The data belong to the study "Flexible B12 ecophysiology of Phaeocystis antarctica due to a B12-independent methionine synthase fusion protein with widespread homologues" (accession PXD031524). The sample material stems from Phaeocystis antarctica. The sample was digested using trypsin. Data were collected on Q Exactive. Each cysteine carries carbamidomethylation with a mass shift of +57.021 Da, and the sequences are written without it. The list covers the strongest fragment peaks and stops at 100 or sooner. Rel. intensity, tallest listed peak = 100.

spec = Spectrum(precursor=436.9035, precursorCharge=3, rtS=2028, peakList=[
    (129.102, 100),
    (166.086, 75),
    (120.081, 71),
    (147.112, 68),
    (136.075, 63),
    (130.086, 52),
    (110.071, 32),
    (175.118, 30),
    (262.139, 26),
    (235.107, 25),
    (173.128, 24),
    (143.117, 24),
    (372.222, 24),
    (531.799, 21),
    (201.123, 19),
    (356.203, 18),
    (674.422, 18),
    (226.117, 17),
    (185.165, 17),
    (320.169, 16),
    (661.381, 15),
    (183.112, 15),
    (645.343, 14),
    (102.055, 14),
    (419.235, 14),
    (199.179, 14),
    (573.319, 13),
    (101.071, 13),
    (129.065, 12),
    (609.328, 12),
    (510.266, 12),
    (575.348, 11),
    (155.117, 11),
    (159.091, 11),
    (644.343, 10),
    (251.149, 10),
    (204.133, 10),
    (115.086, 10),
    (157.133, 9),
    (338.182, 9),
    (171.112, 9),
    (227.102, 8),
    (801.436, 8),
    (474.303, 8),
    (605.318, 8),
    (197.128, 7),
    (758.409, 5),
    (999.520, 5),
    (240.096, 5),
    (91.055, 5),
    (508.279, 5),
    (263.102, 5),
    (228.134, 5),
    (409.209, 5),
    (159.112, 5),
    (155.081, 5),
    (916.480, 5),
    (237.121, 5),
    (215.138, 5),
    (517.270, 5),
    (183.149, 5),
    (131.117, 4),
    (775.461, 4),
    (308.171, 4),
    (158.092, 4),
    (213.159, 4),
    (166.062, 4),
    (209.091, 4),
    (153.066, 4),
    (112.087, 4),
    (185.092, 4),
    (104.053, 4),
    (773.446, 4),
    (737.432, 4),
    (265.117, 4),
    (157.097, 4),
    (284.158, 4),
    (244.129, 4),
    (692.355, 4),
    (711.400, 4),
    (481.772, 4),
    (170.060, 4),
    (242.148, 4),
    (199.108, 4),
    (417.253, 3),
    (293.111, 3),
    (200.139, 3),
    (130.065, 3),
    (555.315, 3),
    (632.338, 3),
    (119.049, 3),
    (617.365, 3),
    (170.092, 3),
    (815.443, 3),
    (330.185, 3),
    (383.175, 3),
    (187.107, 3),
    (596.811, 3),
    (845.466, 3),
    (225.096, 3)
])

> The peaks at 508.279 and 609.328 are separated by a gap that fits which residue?
They sit 101.049 apart, and that matches threonine (T) (residue mass 101.048).

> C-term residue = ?
K (lysine).

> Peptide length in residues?
Length: 11 residues.

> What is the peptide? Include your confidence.
* VM[Oxidation]TVRPTVFDK [99%]

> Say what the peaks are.
y1-H2O (129.102), imm(F) (120.081), y1 (147.112), y1-NH3 (130.086), y2 (262.139), y9++ (531.799), a3 (320.169), b2-CH4SO (183.112), y10-CH4SO++ (573.319), y5 (609.328), b7 (801.436), y10++ (605.318), y4 (508.279), y3 (409.209), imm(R-NH3) (112.087), imm(M) (104.053), b7-CH4SO (737.432), b3-CH4SO (284.158), y2-H2O (244.129), y10-NH3++ (596.811), y7-NH3 (845.466)

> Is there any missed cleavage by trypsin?
No.

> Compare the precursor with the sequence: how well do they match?
The error is -1.6 ppm relative to the theoretical m/z of 436.9042.